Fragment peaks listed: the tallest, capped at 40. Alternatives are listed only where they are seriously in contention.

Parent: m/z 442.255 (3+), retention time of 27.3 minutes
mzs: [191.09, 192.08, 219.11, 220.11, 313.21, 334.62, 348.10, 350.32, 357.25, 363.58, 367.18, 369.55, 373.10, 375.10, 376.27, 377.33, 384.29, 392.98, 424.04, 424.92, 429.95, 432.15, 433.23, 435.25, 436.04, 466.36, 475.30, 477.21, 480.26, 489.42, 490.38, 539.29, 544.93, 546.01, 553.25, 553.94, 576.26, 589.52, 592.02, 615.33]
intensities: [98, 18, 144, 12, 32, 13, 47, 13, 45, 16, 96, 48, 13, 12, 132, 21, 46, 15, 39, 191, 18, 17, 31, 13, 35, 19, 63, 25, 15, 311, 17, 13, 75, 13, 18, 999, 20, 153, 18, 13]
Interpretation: FAEEDK(tmt)K(tmt)
P(correct): 0.99
Modified residues: a TMT 6/10/11-plex tag on K6 and a TMT 6/10/11-plex tag on K7; Chemical formula: C54[13C]8H99N11[15N]2O18; Protein match: Endoplasmic reticulum chaperone BiP (HSPA5, P11021); Species: Homo sapiens
Fragment assignments:
y1 376.27
y2²⁺ 367.18
y3²⁺ 424.92
y4²⁺ 489.42
y5²⁺ 553.94
y6²⁺ 589.52
b2 219.11
b3 348.10
b4 477.21
b6²⁺ 475.30
y5-H2O²⁺ 544.93
a2 191.09
y1 13C 377.33

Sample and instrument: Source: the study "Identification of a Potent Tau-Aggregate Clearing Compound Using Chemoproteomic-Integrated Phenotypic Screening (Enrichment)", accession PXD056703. Species of origin: Homo sapiens. Digestion was done with trypsin. Spectra from Orbitrap Fusion Lumos, fragmentation method CID. Fragment tolerance: 0.5 m/z.